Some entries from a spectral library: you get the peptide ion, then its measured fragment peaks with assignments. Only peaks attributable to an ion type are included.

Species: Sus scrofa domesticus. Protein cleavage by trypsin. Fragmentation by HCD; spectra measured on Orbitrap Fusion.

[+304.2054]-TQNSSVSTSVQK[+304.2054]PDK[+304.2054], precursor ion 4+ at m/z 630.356
332.202 12 y3^2+
406.256 30 b1
451.314 100 y1
534.314 47 b2
548.357 28 y4^2+
603.866 15 y5-NH3^2+
612.387 12 y5^2+
648.359 33 b3
663.395 94 y3
705.431 14 y7^2+
717.376 12 b4-H2O
735.388 15 b4
799.469 22 y9^2+
804.411 48 b5-H2O
822.421 36 b5
921.486 13 b6
Reliability: 99%

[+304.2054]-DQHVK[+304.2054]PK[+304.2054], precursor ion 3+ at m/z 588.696
110.071 47 imm. H
305.208 34 tag ion
343.180 26 b3^2+
392.714 6 b4^2+
420.234 100 b1
451.313 38 y1
490.837 8 y3^2+
520.300 10 a2
530.358 11 y2-H2O
540.370 6 y4^2+
548.289 45 b2
548.366 96 y2
608.862 24 b5^2+
657.357 25 a3
664.410 6 y6-NH3^2+
667.341 6 b3-H2O
685.352 60 b3
756.424 11 a4
784.419 33 b4
Reliability: 99%

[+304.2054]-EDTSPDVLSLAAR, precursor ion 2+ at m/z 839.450
158.094 14 y1-NH3
175.119 76 y1
229.130 13 y2-NH3
312.158 15 int. PDV
406.256 13 a1
434.251 72 b1
517.310 17 y5
549.279 94 b2
630.396 15 y6
650.323 16 b3
729.463 100 y7
737.356 25 b4
830.451 15 parent-H2O^2+
830.939 13 parent-NH3^2+
941.544 52 y9
949.438 44 b6
1028.572 29 y10
1048.504 19 b7
1129.622 91 y11
1244.646 36 y12
Reliability: 99%

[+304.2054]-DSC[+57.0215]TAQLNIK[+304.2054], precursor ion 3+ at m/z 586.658
305.207 37 tag ion
420.235 47 b1
451.314 100 y1
507.265 13 b2
564.405 14 y2
678.445 10 y3
750.330 13 b4-H2O
768.342 11 b4
839.381 10 b5
967.440 15 b6
Reliability: 99%

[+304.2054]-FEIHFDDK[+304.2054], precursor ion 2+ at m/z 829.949
110.072 74 imm. H
424.283 16 a1
451.314 100 y1
553.324 18 a2
566.341 23 y2
581.320 97 b2
666.411 15 a3
681.362 12 y3
694.404 54 b3
965.496 21 y5
1078.575 9 y6
1093.559 12 b6
1208.579 20 b7
Reliability: 98%

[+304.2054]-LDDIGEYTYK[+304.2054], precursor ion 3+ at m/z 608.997
136.076 100 imm. Y
187.072 10 int. GE
237.124 15 int. YT-CO
247.108 6 int. YT-H2O
265.118 7 int. YT
307.693 3 y2^2+
390.298 5 a1
418.292 37 b1
451.314 67 y1
533.319 23 b2
614.377 29 y2
648.346 76 b3
715.425 14 y3
733.438 4 a4
761.432 15 b4
818.452 25 b5
878.496 5 y4
919.501 8 a6
947.495 33 b6
Reliability: 99%